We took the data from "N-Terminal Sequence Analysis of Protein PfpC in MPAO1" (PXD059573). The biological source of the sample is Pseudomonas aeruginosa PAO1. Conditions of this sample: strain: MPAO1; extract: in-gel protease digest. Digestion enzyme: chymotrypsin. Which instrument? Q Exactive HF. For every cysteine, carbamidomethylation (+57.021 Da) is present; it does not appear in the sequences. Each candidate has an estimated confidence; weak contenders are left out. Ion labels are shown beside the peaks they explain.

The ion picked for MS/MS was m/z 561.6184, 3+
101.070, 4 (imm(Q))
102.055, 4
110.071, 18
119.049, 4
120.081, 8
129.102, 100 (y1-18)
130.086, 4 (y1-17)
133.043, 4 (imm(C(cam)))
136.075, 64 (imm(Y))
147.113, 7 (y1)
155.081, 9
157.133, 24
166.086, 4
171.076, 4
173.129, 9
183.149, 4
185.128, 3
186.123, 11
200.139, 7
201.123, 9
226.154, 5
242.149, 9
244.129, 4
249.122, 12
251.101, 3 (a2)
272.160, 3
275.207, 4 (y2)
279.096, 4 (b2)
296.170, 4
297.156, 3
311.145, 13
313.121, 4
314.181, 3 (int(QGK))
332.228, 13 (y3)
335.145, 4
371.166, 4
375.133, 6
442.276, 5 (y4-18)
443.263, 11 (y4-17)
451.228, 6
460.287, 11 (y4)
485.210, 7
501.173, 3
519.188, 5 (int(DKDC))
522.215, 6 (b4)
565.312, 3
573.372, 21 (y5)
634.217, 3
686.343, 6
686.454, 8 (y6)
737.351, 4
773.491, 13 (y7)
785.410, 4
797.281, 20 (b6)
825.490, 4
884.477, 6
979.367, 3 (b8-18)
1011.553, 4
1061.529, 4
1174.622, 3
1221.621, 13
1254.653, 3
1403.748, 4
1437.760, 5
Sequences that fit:
1) YDKDCDLSIIQGKK (0.99)
Modified residues: only the fixed ones | Formula: C72H119N19O25S | Monoisotopic mass: 1681.8345 Da | Share of listed intensity explained: 54% | Bonds covered: 10 of 13 | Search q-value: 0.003 | Taxon: Pseudomonas aeruginosa | Observed mass: 1681.833 Da | Peptide ends: one end was not made by the enzyme | Residues the ladder does not order: Y1-D2, K3-D4, C5-D6